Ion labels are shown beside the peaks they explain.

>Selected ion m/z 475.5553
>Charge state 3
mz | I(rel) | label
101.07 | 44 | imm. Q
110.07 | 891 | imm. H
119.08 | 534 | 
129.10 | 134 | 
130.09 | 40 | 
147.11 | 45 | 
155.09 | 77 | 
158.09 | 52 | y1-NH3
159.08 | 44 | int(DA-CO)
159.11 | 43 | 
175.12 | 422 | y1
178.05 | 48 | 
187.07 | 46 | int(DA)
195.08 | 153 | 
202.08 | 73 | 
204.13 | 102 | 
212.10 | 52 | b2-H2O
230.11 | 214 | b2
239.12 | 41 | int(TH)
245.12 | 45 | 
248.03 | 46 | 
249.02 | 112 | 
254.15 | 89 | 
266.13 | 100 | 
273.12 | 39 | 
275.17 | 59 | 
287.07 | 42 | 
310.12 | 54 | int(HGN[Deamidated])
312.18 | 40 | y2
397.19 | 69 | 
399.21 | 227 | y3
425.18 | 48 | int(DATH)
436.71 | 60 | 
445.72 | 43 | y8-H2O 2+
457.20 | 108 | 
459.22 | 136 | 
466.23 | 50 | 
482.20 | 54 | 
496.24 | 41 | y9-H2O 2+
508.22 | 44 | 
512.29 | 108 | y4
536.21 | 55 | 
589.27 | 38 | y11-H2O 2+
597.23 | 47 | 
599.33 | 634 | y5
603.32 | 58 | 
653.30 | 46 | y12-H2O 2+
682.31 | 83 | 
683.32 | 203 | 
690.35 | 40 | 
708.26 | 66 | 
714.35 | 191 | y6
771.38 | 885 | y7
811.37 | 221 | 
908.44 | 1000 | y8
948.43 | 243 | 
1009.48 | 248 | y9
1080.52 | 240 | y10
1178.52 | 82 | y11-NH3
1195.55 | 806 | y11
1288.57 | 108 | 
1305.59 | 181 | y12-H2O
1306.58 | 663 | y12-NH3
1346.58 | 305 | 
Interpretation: TQDATHGN[Deamidated]SLSHR (0.99)
Chemical formula: C56H89N21O23; Monoisotopic mass: 1423.6440 Da; Error: +0.0 ppm; Bond coverage: 11 of 12; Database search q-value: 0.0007; Species: Enterobacter cloacae

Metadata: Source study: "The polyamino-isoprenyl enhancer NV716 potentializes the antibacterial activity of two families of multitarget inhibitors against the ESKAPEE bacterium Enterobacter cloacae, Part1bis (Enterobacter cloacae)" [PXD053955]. The sample was sourced from Enterobacter cloacae. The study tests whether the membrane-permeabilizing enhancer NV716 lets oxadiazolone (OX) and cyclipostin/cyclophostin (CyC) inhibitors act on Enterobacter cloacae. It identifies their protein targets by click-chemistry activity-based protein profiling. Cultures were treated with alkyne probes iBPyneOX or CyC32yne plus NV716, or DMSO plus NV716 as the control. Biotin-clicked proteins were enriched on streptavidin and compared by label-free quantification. Experimental condition: strain: ATCC 23355; material: cell lysate; extract: streptavidin enrichment of click-labelled proteins. The proteins were cleaved with trypsin. Spectrometer: Q Exactive Plus. Processing: isotope clusters collapsed and converted to charge 1; other peaks left as measured.